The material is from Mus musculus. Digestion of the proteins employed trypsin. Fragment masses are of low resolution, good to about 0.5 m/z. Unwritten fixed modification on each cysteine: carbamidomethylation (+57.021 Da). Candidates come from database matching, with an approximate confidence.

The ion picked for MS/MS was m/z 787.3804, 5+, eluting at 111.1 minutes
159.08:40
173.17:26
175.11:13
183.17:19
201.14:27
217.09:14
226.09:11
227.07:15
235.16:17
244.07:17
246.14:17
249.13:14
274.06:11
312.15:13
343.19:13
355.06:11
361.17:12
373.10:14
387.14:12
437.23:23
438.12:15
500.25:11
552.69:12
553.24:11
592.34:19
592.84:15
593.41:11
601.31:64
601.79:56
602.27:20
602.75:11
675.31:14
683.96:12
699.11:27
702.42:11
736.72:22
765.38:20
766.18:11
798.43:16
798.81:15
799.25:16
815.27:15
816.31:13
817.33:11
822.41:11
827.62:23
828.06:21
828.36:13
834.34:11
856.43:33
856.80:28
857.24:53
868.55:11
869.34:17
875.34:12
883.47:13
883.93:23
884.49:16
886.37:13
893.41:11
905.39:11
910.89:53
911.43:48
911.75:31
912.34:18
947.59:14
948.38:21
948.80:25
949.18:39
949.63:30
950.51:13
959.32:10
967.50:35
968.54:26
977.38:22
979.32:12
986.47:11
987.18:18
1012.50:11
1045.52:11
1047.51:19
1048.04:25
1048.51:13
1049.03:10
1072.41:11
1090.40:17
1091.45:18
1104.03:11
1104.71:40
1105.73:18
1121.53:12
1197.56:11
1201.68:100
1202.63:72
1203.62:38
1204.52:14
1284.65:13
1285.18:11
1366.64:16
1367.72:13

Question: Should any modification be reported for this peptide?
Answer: No modifications to list.

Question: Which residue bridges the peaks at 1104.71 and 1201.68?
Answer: The interval measures 96.97 and matches proline (P), residue mass 97.05.

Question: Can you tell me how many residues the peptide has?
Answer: A total of 33 residues.

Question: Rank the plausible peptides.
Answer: LSEDQEDCILYSSWLAEKHTNLVPHGTEKDVYR [confident]

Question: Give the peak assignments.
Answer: y1 +R = 175.11, y3 +VY = 437.23, y8 = 967.50, y9 +H = 1104.71, y10 +P = 1201.68, y10(2+) = 601.31, y20(2+) = 1197.56, b2 +LS = 201.14, b6 = 702.42, b8 +DC = 977.38, b9 +I = 1090.40, b2-H2O = 183.17, b3-H2O = 312.15, b8-H2O = 959.32, a2 = 173.17, b11 or b23(2+) = 1366.64, Imm-W = 159.08, y8 isotope = 968.54, y9 isotope = 1105.73, y10 isotope = 1202.63

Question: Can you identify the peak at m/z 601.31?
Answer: The ion y10(2+) accounts for m/z 601.31: the last 10 residues (PHGTEKDVYR), charge 2+.

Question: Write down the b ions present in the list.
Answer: b2, b6, b8 and b9.

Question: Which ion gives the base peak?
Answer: m/z 1201.68 = y10; the last 10 residues (PHGTEKDVYR), charge 1+.